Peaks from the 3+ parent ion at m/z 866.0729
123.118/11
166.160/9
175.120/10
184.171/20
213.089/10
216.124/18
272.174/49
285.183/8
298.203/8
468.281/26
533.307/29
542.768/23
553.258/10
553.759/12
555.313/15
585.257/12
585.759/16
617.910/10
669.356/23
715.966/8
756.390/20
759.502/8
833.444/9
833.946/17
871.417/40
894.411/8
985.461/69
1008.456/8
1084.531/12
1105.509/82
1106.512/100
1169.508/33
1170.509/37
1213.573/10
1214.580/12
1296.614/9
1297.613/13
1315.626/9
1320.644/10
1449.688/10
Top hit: [+304.2071]-YSNSDNVETIPNSGHM[+15.9949]EEPR
Assignment confidence: 0.99
Competing matches: nothing close
PTMs: a TMTpro tag on the N-terminus and oxidation on M16
Monoisotopic mass: 2595.1832 Da
From protein: Metabotropic glycine receptor (Gpr158, Q8C419)
Position in protein: 943-962
Organism: Mus musculus
Order not fixed by the main ion series: T9-I10, P11-E18
Fragment assignments: {"y10-CH4SO iso1": 1106.512, "y10-CH4SO": 1105.509, "b6": 985.461, "y2": 272.174, "b5": 871.417, "y10 iso1": 1170.509, "y10": 1169.508, "b1": 468.281, "b3": 669.356, "b4": 756.390, "y10 2+ iso1": 585.759, "b2": 555.313, "b9-H2O iso1": 1297.613, "y10-CH4SO 2+ iso1": 553.759, "b8 iso1": 1214.580, "b7": 1084.531, "y10 2+": 585.257, "y10-CH4SO 2+": 553.258, "y1": 175.120, "b8": 1213.573, "b9-H2O": 1296.614, "y8-CH4SO": 894.411, "y9-CH4SO": 1008.456}

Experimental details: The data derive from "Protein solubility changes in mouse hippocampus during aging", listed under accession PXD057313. This one is from Mus musculus. Experimental condition: run type: fraction series; material: hippocampus; fraction: 20. Protein digestion was performed with trypsin. Instrument used: Orbitrap Exploris 480. Fragmentation used: HCD.